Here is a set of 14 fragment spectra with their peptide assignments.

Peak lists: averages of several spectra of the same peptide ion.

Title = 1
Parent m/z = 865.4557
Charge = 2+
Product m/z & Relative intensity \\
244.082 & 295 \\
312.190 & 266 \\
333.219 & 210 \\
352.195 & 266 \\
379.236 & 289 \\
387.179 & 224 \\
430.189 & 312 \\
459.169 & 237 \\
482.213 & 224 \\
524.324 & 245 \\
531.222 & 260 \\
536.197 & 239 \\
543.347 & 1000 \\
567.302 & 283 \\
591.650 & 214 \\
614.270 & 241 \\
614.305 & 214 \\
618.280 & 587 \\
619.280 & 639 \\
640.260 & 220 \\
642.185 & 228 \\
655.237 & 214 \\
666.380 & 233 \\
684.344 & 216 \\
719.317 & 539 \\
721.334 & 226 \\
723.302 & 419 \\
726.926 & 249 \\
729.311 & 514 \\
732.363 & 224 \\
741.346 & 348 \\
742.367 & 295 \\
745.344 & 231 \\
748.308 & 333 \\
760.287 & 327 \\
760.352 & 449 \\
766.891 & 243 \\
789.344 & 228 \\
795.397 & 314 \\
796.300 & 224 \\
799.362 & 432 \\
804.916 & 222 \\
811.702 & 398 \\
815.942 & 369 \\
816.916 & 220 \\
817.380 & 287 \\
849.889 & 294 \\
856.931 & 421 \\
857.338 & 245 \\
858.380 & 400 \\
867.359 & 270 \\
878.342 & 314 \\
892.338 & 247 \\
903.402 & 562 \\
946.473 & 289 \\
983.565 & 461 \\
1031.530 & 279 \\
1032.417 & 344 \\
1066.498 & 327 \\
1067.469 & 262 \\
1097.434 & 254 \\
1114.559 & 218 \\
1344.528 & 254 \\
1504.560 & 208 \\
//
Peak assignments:
333.219 → y3
430.189 → b4
543.347 → y5
729.311 → b7-H2O
815.942 → y15++
856.931 → precursor-NH3++
858.380 → b8-H2O
983.565 → y9
Match: VSQDM[+15.9949]GIETPIPISVK
Probability: 0.90
Modified residues: oxidation on M5

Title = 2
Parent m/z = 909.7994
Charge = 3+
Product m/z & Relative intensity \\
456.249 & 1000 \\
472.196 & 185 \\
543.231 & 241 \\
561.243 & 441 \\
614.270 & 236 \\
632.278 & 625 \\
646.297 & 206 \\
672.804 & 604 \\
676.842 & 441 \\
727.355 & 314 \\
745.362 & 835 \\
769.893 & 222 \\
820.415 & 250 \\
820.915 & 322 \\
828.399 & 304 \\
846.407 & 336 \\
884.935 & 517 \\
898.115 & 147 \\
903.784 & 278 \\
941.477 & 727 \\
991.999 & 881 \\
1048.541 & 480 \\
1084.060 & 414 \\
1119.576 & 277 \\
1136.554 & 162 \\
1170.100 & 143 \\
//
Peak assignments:
456.249 → y4
472.196 → b5-H2O
543.231 → b6-H2O
561.243 → b6
614.270 → b7-H2O
632.278 → b7
676.842 → y12++
727.355 → b8-H2O
745.362 → b8
769.893 → y14++
820.415 → y15++
820.915 → y15++ isotope
828.399 → b9-H2O
846.407 → b9
884.935 → y16++
903.784 → precursor-H2O+++
941.477 → y17++
991.999 → y18++
1048.541 → y19++
1084.060 → y20++
1119.576 → y21++
1136.554 → b22++
1170.100 → y22++
Match: VSDSTAALTIETSVPFTSHLVDPPSR
Probability: 0.90
Modified residues: none

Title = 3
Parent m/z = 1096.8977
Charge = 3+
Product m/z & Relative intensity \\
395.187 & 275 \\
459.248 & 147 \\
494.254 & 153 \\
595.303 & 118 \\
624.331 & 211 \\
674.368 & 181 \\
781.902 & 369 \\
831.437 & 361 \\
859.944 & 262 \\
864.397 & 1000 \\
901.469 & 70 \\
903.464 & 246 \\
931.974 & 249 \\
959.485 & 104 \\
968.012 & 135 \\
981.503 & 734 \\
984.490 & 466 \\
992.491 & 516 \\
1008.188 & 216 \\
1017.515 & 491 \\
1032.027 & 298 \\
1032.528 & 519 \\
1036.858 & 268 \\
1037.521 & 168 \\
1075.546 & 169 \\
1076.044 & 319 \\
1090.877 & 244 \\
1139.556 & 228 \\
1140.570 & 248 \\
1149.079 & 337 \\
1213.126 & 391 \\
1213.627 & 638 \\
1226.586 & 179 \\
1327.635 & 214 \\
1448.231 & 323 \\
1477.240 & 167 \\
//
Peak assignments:
395.187 → y4
494.254 → y5
595.303 → y6
624.331 → b12++
781.902 → b15++
831.437 → b16++
859.944 → b17++
864.397 → y9
903.464 → b18++
931.974 → b19++
981.503 → b20++
1032.027 → b21++
1032.528 → b21++ isotope
1075.546 → b22++
1076.044 → b22++ isotope
1090.877 → precursor-H2O+++
1139.556 → y11
1140.570 → y11 isotope
1149.079 → b23++
1213.126 → b24++
1213.627 → b24++ isotope
1226.586 → y12
1327.635 → y13
Match: YPVVPGHEIVGVVTDVGSGVTSFKPGDTVGVGY
Probability: 0.98
Modified residues: none

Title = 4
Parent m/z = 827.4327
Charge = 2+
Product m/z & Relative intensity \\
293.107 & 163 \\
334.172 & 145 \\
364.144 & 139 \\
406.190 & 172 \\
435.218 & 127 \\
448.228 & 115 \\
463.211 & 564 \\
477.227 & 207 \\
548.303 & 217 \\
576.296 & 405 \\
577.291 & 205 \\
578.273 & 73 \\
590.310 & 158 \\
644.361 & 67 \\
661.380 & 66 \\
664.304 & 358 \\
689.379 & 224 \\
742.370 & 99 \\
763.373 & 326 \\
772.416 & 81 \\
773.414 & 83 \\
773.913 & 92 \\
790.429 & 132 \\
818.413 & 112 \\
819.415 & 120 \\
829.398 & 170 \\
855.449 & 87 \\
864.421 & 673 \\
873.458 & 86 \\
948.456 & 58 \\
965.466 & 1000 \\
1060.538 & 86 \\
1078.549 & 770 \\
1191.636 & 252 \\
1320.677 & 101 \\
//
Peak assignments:
293.107 → int(YE)
334.172 → b3
364.144 → int(AYE)
406.190 → int(YEI)
435.218 → a4
463.211 → b4
477.227 → int(AYEI)
548.303 → a5
576.296 → b5
577.291 → b5 isotope
661.380 → a6
664.304 → y6
689.379 → b6
742.370 → y13++
763.373 → y7
772.416 → b7-H2O
790.429 → b7
818.413 → precursor-H2O++
864.421 → y8
873.458 → b8-H2O
965.466 → y9
1060.538 → y10-H2O
1078.549 → y10
1191.636 → y11
1320.677 → y12
Match: VAYEILTTVSESDVK
Probability: 0.99
Modified residues: none

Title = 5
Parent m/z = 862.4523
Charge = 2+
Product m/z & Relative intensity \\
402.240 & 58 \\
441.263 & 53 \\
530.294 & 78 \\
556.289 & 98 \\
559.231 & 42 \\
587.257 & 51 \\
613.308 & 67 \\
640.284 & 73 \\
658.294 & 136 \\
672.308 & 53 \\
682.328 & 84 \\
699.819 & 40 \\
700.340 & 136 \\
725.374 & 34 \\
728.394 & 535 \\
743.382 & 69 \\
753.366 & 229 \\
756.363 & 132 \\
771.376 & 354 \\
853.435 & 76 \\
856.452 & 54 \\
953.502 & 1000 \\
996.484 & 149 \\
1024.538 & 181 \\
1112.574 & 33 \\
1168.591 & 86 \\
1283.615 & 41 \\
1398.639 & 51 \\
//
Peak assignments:
402.240 → y3
441.263 → b4
530.294 → y5
556.289 → b5
613.308 → b6
682.328 → b7-H2O
699.819 → y14++
700.340 → b7
728.394 → y7
743.382 → a8
753.366 → b8-H2O
756.363 → y15++
771.376 → b8
853.435 → precursor-H2O++
856.452 → y8
953.502 → y9
996.484 → b10
1024.538 → y10
1168.591 → y12
1283.615 → y13
1398.639 → y14
Match: VLIDDGSAPQPTGANIR
Probability: 0.99
Modified residues: none

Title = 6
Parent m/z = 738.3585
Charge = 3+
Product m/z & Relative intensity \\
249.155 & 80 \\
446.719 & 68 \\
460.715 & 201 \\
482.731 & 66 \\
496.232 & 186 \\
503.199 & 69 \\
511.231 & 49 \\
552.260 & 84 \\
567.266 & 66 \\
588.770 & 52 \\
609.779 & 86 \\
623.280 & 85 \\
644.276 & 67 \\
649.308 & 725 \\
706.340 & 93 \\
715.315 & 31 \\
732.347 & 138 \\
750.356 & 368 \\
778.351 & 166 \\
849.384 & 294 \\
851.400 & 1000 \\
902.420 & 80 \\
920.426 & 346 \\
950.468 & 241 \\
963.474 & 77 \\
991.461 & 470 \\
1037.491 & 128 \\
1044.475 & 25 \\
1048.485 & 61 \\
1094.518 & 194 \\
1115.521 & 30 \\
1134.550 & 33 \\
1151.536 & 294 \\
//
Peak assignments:
249.155 → a2
460.715 → b8++
496.232 → b9++
503.199 → int(PEEF)
552.260 → y4
567.266 → y11-H2O++
588.770 → b12++
623.280 → b13-H2O++
649.308 → b5
732.347 → b15++
750.356 → y6
778.351 → b6
849.384 → b7
851.400 → y7
902.420 → b8-H2O
920.426 → b8
950.468 → y8
963.474 → a9
991.461 → b9
1037.491 → y9
1044.475 → b10-H2O
1094.518 → y10
1151.536 → y11
Match: YLDKEEAAAAGGSVTTPEEFK
Probability: 0.99
Modified residues: none

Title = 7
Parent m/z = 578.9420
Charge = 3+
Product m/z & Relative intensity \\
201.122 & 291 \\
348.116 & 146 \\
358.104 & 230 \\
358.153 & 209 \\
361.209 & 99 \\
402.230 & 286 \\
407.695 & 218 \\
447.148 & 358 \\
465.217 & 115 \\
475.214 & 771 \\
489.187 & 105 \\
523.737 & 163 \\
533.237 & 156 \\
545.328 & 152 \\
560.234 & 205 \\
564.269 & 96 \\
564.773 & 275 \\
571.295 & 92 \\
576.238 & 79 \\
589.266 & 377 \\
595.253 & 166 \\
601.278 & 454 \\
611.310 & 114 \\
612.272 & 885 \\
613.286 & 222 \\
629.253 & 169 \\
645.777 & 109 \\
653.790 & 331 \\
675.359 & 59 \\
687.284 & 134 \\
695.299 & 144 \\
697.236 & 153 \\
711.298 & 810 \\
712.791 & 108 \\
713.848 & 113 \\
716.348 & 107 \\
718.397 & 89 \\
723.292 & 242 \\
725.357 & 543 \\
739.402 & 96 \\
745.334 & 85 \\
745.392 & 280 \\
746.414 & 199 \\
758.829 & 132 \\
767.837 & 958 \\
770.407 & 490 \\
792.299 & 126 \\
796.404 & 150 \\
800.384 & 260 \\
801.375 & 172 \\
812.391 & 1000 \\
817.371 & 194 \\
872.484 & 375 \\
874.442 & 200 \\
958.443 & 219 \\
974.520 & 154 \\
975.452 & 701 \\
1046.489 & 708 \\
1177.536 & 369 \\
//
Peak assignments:
201.122 → b2
358.153 → int(IDE)
447.148 → int(DEMA)
475.214 → y4
489.187 → int(IDEM)
523.737 → y9++
589.266 → y10++
595.253 → y5-NH3
612.272 → y5
613.286 → y5 isotope
653.790 → y11++
711.298 → y12++
725.357 → y6
758.829 → y13-H2O++
767.837 → y13++
812.391 → y7
817.371 → y14++
958.443 → y8-NH3
975.452 → y8
1046.489 → y9
1177.536 → y10
Match: TVIDEMAYSIHGENR
Probability: 0.99
Modified residues: none

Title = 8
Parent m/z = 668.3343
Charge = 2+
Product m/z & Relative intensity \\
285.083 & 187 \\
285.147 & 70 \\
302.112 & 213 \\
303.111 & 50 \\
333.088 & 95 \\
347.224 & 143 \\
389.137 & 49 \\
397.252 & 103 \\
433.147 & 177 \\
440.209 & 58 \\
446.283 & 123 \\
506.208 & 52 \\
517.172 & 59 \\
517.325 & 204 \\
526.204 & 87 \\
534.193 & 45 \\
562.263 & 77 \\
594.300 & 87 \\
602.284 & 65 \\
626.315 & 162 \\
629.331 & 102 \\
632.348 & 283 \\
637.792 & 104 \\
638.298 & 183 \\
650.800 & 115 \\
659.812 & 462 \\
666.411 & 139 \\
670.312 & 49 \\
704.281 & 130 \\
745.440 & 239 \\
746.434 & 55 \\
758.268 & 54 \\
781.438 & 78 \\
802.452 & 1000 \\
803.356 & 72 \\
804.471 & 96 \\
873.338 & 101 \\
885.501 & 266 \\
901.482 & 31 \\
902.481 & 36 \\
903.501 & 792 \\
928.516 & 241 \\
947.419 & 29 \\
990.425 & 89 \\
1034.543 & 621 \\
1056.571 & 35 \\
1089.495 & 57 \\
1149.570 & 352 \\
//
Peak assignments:
302.112 → b2
303.111 → b2 isotope
347.224 → y3
433.147 → b3
446.283 → y4
517.325 → y5
534.193 → b4
632.348 → y6
659.812 → precursor-NH3++
704.281 → b6
745.440 → y7
746.434 → y7 isotope
802.452 → y8
885.501 → y9-H2O
903.501 → y9
1034.543 → y10
1149.570 → y11
Match: WDMTGLDAVSLK
Probability: 0.99
Modified residues: none

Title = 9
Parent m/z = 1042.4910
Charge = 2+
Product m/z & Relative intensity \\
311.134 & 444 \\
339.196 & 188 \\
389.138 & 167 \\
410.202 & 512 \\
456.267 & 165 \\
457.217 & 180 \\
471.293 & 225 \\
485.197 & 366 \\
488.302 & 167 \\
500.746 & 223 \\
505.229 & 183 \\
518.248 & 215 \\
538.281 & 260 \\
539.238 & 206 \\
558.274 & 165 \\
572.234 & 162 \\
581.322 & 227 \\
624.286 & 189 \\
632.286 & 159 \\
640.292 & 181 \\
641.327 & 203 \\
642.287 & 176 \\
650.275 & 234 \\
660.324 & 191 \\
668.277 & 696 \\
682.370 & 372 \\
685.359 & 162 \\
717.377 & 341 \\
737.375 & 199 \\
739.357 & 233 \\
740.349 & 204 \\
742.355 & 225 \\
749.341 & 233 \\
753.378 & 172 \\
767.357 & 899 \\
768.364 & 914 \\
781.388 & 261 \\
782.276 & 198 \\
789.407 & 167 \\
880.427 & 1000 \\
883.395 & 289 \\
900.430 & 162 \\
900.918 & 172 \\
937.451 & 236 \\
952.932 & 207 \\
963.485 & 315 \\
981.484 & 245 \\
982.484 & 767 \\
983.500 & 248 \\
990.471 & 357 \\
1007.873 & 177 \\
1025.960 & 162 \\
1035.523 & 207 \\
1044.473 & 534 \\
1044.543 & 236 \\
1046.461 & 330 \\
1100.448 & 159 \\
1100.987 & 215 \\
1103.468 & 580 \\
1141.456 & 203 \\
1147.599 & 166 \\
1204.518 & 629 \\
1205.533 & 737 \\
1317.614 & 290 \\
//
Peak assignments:
311.134 → b2
410.202 → b3
457.217 → int(VEEV)
505.229 → int(FVEE)
538.281 → y4
539.238 → b4
640.292 → a5
650.275 → b5-H2O
668.277 → b5
739.357 → a6
740.349 → a6 isotope
749.341 → b6-H2O
767.357 → b6
768.364 → y6
880.427 → b7
883.395 → y7
963.485 → b8-H2O
981.484 → b8
1046.461 → y8
1103.468 → y9
1204.518 → y10
1205.533 → y10 isotope
1317.614 → y11
Match: YFVEEVITGYDETDLYK
Probability: 0.99
Modified residues: none

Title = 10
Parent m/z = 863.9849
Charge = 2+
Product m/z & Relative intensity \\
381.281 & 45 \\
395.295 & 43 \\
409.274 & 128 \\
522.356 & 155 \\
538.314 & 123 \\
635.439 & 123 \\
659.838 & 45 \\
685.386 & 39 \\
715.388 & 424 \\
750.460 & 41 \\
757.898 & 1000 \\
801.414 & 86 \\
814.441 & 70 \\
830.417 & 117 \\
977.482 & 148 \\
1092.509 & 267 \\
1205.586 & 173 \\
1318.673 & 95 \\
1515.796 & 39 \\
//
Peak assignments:
381.281 → a4
409.274 → b4
522.356 → b5
538.314 → int(PVLLD)
635.439 → b6
659.838 → y12++
685.386 → int(PVLLDF)
715.388 → y7
750.460 → b7
757.898 → y14++
814.441 → y15++
830.417 → y8
977.482 → y9
1092.509 → y10
1205.586 → y11
1318.673 → y12
Match: VLPVLLDFDPGLETAK
Probability: 0.99
Modified residues: none

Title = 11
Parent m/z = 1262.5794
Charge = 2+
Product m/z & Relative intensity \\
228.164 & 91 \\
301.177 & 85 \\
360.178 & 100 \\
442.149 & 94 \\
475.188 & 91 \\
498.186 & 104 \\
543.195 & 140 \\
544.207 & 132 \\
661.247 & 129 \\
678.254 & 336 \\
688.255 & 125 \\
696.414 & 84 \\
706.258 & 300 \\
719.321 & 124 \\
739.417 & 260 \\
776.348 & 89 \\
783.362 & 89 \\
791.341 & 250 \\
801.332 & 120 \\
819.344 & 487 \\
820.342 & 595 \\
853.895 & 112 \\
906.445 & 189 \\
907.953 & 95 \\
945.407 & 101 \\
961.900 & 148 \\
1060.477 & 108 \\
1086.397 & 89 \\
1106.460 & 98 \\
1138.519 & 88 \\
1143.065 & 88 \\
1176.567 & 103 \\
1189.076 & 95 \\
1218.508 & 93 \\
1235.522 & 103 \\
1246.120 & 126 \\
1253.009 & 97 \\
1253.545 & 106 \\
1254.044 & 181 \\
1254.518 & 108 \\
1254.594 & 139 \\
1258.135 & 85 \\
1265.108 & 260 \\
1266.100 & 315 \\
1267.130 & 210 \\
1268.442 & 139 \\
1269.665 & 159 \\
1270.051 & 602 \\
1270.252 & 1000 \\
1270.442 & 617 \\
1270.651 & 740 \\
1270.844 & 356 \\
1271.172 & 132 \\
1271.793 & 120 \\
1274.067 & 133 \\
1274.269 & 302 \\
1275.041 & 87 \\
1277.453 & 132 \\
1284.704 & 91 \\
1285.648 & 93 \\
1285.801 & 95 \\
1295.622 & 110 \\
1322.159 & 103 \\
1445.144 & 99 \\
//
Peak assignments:
442.149 → b3
543.195 → b4
688.255 → b5-H2O
706.258 → b5
719.321 → y6
791.341 → a6
801.332 → b6-H2O
819.344 → b6
1106.460 → y10
1176.567 → b9
1218.508 → y11-NH3
1235.522 → y11
1253.545 → precursor-H2O++
1254.044 → precursor-NH3++
Match: YYDTYLPFLLEASNDENSDVR
Probability: 0.90
Modified residues: none

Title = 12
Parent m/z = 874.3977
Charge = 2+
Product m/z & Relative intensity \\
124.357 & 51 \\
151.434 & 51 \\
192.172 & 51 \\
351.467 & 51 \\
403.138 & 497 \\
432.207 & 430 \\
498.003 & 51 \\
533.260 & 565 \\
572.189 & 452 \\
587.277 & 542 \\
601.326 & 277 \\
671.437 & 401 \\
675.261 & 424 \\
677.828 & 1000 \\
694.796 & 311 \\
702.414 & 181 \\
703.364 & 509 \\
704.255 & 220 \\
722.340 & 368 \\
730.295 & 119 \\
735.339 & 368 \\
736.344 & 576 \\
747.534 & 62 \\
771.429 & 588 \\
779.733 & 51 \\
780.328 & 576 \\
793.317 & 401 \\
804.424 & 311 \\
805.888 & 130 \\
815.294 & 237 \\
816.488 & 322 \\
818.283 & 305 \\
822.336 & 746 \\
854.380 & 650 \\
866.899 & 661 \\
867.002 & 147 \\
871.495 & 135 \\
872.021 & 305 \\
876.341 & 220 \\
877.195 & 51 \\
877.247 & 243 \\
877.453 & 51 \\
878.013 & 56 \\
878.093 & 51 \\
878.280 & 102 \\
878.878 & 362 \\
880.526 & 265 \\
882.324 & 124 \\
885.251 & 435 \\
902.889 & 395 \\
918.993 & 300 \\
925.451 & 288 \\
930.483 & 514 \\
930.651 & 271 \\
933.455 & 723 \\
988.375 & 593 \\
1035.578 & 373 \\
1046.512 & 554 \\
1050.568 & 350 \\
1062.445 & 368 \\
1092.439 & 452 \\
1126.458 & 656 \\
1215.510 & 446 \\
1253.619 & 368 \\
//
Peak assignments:
403.138 → int(DDTA)
533.260 → y5
677.828 → y13++
703.364 → y7
735.339 → y14++
818.283 → b7
930.483 → y9
1126.458 → b10-H2O
1215.510 → b11
Match: YDDTAHDQVVATAADR
Probability: 0.90
Modified residues: none

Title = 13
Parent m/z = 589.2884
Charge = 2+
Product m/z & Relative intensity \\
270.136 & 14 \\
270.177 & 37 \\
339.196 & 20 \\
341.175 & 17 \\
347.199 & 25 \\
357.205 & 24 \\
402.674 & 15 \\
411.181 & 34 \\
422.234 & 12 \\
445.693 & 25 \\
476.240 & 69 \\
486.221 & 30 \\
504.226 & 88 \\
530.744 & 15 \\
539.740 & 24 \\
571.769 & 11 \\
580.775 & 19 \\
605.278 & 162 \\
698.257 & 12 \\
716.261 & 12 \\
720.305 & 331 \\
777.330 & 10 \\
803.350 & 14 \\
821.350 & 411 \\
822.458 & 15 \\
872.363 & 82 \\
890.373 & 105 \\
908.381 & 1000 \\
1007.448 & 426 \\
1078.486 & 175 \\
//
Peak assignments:
270.177 → b3
339.196 → b4-H2O
347.199 → y3
357.205 → b4
411.181 → y7++
445.693 → y8-H2O++
476.240 → y4
504.226 → y9++
530.744 → y10-H2O++
539.740 → y10++
605.278 → y5
720.305 → y6
803.350 → y7-H2O
821.350 → y7
890.373 → y8-H2O
908.381 → y8
1007.448 → y9
1078.486 → y10
Match: VAVSTDEETAR
Probability: 0.99
Modified residues: none

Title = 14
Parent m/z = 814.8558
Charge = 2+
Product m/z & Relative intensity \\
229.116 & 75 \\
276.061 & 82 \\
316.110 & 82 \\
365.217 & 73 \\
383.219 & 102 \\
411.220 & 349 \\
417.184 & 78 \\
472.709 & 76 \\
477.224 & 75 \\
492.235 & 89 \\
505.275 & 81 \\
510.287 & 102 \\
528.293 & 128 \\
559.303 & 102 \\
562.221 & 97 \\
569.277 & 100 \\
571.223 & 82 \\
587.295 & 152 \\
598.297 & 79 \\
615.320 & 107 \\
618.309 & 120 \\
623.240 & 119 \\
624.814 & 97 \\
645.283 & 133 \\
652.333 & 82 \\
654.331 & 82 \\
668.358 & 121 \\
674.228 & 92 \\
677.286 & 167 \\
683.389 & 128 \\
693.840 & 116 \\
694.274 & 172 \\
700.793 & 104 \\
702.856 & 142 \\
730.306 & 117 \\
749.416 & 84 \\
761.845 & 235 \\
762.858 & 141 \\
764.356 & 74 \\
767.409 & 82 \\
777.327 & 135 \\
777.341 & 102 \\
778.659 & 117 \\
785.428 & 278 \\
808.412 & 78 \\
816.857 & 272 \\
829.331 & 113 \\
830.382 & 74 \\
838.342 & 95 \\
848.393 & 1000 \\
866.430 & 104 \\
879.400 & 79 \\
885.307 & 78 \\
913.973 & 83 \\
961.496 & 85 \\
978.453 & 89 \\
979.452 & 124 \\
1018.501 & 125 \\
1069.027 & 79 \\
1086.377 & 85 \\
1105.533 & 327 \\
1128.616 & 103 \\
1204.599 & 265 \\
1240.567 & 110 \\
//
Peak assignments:
229.116 → b2
618.309 → y6
700.793 → y12++
978.453 → y9
1240.567 → y11
Match: VEC[+57.0215]DFTMQGDGTLR
Probability: 0.90
Modified residues: carbamidomethylation on C3

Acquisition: The sample was obtained from Zea mays. Fragmented by CID.